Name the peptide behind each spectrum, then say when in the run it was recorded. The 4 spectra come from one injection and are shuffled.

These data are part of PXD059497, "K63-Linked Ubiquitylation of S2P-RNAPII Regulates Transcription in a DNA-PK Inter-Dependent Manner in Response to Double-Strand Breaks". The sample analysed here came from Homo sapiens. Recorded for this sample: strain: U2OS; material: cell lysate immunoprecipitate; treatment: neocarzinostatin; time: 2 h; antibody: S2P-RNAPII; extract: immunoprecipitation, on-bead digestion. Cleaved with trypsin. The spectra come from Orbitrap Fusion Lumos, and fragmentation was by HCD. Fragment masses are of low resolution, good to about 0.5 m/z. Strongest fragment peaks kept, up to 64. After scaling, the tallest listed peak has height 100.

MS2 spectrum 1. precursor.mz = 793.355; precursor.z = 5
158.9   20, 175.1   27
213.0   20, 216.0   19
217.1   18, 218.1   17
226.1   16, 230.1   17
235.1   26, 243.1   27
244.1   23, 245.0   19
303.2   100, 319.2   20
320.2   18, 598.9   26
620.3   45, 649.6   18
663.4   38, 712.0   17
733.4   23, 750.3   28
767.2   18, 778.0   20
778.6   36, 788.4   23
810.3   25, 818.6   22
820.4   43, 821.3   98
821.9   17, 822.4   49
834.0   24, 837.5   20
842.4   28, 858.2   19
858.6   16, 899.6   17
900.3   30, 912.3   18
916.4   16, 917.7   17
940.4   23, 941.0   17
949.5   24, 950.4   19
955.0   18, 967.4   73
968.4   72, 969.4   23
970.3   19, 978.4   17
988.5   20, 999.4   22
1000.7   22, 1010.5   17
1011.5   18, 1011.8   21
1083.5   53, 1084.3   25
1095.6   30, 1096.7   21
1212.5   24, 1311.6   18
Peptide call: VYREDSAFDEYC[Carbamidomethyl]NKNQFLENEDTKFSLSDDQR (prob. 0.99)
What each peak is:
175.1 y1
235.1 a2
303.2 y2
598.9 y10++
620.3 y5
663.4 b5
733.4 y6
750.3 b6
778.0 y13++
810.3 y20+++
820.4 y7
821.3 b7
940.4 a8
949.5 y8-H2O
967.4 y8
999.4 y24+++ or b24+++
1010.5 b16++
1083.5 b9
1095.6 y9
1096.7 y9 iso1
1212.5 b10
1311.6 y11
Recorded at 46.0 min

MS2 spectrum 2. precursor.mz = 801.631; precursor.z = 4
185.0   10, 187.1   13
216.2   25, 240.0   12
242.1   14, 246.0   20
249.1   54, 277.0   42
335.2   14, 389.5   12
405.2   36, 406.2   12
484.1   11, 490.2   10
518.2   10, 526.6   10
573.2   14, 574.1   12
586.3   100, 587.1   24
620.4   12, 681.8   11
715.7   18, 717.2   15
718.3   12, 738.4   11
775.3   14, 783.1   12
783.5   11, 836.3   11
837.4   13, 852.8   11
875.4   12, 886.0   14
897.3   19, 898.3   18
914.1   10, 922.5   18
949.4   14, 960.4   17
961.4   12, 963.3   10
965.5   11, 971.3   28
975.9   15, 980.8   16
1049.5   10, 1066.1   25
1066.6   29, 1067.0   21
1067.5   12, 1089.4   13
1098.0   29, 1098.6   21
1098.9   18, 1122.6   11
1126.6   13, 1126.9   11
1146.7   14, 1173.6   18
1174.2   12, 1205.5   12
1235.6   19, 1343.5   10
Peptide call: FEQIYLSKPTHWERDGAPSPM[Oxidation]MPNEAR (prob. 0.90) / FEQIYLSKPTHWERDGAPSPMM[Oxidation]PNEAR (prob. 0.10)
What each peak is, assuming the first:
246.0 y2
249.1 a2
277.0 b2
405.2 b3
406.2 b3 iso1
490.2 a4
518.2 b4
573.2 y10++
586.3 y5
587.1 y5 iso1
717.2 y6
837.4 y15++
961.4 y8
1049.5 y18++
1098.0 y19++
1205.5 y21++
1343.5 y23++
Recorded at 34.6 min

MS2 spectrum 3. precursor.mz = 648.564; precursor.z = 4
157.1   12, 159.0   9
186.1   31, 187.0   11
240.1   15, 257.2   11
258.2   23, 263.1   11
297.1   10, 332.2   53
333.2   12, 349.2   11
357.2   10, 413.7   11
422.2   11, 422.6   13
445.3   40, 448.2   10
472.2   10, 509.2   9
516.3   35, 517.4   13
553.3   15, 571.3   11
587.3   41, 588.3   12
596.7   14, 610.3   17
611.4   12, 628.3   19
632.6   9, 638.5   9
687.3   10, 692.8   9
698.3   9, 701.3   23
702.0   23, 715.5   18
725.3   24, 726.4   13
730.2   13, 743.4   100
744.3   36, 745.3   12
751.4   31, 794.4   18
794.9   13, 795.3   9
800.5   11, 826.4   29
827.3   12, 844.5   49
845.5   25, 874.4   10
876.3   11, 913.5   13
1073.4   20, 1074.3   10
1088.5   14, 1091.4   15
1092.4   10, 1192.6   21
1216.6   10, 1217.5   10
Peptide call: EARDVGDTC[Carbamidomethyl]SVGKKDEEQAALGQK (prob. 0.99)
What each peak is:
257.2 y2-H2O
258.2 y2-NH3
332.2 y3
357.2 b3
445.3 y4
472.2 b4
516.3 y5
517.4 y5 iso1
553.3 b5-H2O
571.3 b5
587.3 y6
588.3 y6 iso1
610.3 b6-H2O
628.3 b6
701.3 y13++
715.5 y7
725.3 b7-H2O
726.4 b7-H2O iso1
743.4 b7
744.3 b7 iso1
794.4 y15++
826.4 b8-H2O or y8-H2O
844.5 y8
845.5 y8 iso1
874.4 b16++ or y16++
1073.4 b10-H2O
1074.3 b10-H2O iso1
1088.5 y10
1091.4 b10
1092.4 b10 iso1
1216.6 y11
Recorded at 7.3 min

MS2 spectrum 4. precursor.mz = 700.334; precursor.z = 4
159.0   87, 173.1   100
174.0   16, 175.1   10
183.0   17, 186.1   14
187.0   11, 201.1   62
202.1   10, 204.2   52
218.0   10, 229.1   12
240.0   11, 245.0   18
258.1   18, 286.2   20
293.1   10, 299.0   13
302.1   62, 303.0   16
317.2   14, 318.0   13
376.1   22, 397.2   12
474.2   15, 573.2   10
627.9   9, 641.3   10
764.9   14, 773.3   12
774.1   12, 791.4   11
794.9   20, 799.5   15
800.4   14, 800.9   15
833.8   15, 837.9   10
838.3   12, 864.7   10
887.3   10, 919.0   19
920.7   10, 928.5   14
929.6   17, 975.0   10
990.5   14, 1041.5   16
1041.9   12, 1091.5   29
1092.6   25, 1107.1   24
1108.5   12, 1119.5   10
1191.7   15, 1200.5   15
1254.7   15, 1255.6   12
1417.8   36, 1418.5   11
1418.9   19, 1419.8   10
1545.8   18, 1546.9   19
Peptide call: TAEVWMDEYKQYYYEARPSAIGK (prob. 0.99)
What each peak is:
159.0 W immonium
173.1 b2
201.1 b4++
204.2 y2
302.1 b3
317.2 y3
627.9 y11++
773.3 y13++ or b12++
799.5 y8
837.9 y14++
919.0 y15++
928.5 y9
1091.5 y10
1092.6 y10 iso1
1254.7 y11
1255.6 y11 iso1
1417.8 y12
1545.8 y13
1546.9 y13 iso1
Recorded at 54.5 min